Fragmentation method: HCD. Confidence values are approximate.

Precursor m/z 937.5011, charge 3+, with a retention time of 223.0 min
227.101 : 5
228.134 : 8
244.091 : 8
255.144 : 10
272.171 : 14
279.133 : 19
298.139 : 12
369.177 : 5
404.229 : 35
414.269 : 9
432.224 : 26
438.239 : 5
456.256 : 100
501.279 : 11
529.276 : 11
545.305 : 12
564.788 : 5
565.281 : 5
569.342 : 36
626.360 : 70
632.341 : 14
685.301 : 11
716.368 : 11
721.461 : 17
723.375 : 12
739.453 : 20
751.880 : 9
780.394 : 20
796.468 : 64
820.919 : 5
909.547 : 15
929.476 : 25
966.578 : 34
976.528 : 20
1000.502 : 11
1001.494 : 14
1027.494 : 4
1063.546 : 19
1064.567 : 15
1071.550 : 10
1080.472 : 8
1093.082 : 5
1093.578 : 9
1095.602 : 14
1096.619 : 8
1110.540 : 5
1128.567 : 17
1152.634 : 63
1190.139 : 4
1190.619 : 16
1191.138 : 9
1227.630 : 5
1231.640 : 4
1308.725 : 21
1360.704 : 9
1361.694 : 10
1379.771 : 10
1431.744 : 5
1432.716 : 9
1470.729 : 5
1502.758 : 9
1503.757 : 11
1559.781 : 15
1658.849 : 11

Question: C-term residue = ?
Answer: It is arginine (R).

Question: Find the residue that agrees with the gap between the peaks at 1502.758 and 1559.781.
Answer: Spacing 57.023 -> glycine (G), residue mass 57.021.

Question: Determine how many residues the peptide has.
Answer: The peptide has 31 residues.

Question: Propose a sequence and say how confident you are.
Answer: GLGGFPPPPGVSPAEAAGVGEGLGLGLPSPR
Match probability: 99%
Other candidates: none

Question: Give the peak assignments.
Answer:
456.26: y4
626.36: y6
796.47: y8
1152.63: y12
569.34: y5
404.23: a5
966.58: y10
432.22: b5
1308.73: y14
976.53: b11
739.45: y7
1063.55: b12
1559.78: b18
909.55: y9
272.17: y2
1095.60: y11
545.31: internal PPPPGV
723.38: b8
298.14: internal PAE
1503.76: b17 isotope
1658.85: b19
501.28: a6
529.28: b6
255.14: y2-NH3
1379.77: y15
1360.70: b15
1502.76: b17
1093.58: y24 2+ isotope
228.13: b3
244.09: internal GEG
438.24: y4-H2O
369.18: internal PAEA
1093.08: y24 2+
1431.74: b16
1190.14: y26 2+
1231.64: b14

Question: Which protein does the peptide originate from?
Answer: Proline-rich protein PRCC (PRCC, Q92733), residues 86 to 116.

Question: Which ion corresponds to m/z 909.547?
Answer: The ion observed at m/z 909.547 is y9. It represents the last 9 residues (LGLGLPSPR), charge 1+.

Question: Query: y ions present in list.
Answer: y2, y4, y5, y6, y7, y8, y9, y10, y11, y12, y14, y15, y24 and y26.

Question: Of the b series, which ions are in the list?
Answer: b3, b5, b6, b8, b11, b12, b14, b15, b16, b17, b18 and b19.